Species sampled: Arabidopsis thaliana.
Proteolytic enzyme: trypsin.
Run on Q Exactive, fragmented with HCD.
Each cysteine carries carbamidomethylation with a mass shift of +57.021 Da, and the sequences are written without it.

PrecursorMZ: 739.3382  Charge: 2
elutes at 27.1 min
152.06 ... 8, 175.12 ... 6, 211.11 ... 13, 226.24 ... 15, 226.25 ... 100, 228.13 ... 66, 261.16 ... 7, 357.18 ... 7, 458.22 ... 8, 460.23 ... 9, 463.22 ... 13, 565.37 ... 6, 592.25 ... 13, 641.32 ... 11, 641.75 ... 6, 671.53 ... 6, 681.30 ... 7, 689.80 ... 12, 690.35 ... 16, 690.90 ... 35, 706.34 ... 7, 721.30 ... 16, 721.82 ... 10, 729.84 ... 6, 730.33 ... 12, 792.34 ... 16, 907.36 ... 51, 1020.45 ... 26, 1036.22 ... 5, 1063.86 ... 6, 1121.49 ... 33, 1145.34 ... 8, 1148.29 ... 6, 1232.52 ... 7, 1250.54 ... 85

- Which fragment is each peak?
  261.16 y2, 463.22 y4, 592.25 y5, 721.30 y6, 792.34 y7, 907.36 y8, 1020.45 y9, 1121.49 y10, 1250.54 y11, 689.80 y12 2+, 228.13 b2, 357.18 b3, 458.22 b4, 1232.52 y11-H2O, 211.11 b2-NH3, 730.33 precursor-H2O 2+

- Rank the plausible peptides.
  VQETIDAEESDNK
Probability: 99%

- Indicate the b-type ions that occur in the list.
  b2, b3 and b4.

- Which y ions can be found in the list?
  y2, y4, y5, y6, y7, y8, y9, y10, y11 and y12.